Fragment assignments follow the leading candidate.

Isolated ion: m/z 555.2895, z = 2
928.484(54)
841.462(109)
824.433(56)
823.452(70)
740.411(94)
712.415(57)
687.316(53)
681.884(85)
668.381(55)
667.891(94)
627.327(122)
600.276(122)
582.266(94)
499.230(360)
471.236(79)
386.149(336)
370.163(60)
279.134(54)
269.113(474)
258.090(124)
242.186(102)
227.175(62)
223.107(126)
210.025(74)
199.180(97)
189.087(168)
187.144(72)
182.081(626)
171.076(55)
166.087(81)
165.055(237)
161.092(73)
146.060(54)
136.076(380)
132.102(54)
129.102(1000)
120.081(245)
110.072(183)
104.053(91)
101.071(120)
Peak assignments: y1 182.081, y2 269.113, Imm-Y 136.076, internal-LPC[Carbamidomethyl]Q 499.230, internal-PC[Carbamidomethyl]Q 386.149, b5 627.327, Imm-Q 101.071, b7 841.462, b2 242.186, b6 740.411, b7-H2O 823.452, y3 370.163, a6 712.415, b7-NH3 824.433, b8 928.484, internal-PC[Carbamidomethyl]QITS 687.316
Suggested sequence: KLPC[Carbamidomethyl]QITSY
Est. probability: 0.90
Formula: C49H80N12O15S; Precursor error: +5.2 ppm; Matched intensity: 48%; Cleavages seen: 5 of 8; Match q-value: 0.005; Organism: Homo sapiens; Observed mass: 1108.564 Da; Peptide ends: one end was not made by the enzyme; Order not fixed by the main ion series: K1-L2, P3-Q5

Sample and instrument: Sample: Homo sapiens. Recorded for this sample: material: prefrontal cortex, sarkosyl-insoluble filament extract; clinical group: FTLD-TDP type C; extract: sarkosyl-insoluble, chymotrypsin digest; fraction: 4. Digest: chymotrypsin. Instrument and fragmentation method: Q Exactive Plus, HCD.